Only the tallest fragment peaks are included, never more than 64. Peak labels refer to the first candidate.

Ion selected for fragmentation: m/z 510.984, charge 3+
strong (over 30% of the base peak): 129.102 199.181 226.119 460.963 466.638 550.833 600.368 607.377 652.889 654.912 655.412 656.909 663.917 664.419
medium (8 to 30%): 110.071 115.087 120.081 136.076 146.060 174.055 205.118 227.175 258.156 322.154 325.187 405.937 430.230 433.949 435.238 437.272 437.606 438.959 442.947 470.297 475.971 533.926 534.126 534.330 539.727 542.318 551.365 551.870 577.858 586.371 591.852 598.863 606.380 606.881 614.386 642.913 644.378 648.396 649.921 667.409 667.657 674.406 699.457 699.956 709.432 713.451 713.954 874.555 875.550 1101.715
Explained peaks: imm(Y) = 136.08 | a2 = 199.18 | y2 = 205.12 | b2 = 227.18 | VPQ internal = 325.19 | y4 = 430.23 | b9 2+ = 551.37 | b9 2+ isotope = 551.87 | y11-NH3 2+ = 644.38 | y11 2+ = 652.89 | b11-H2O 2+ = 654.91 | b11-H2O 2+ isotope = 655.41 | b11 2+ = 663.92 | b11 2+ isotope = 664.42 | y12 2+ = 709.43 | b12 2+ = 713.45 | b12 2+ isotope = 713.95 | b7 = 874.56 | b9 = 1101.72
Candidate: LLVRYTKKVPQVS
Confidence: secure, 99%
Runners-up: n/a
Modifications: none | Elemental formula: C71H123N19O18 | Monoisotopic mass: 1529.9293 Da | Backbone bonds with an ion: 6 of 12 | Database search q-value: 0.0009 | Protein's organism: Homo sapiens | Order not fixed by the main ion series: V3-K7, K8-V9, P10-Q11

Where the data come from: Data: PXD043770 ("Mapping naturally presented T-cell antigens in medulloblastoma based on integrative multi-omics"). The sample was sourced from Homo sapiens. Conditions of this sample: material: brain tumor tissue; clinical group: medulloblastoma; extract: HLA class II immunoprecipitation (Tü39 and L243). No protease was added before measurement. The spectra come from Orbitrap Fusion Lumos, and fragmentation was by HCD.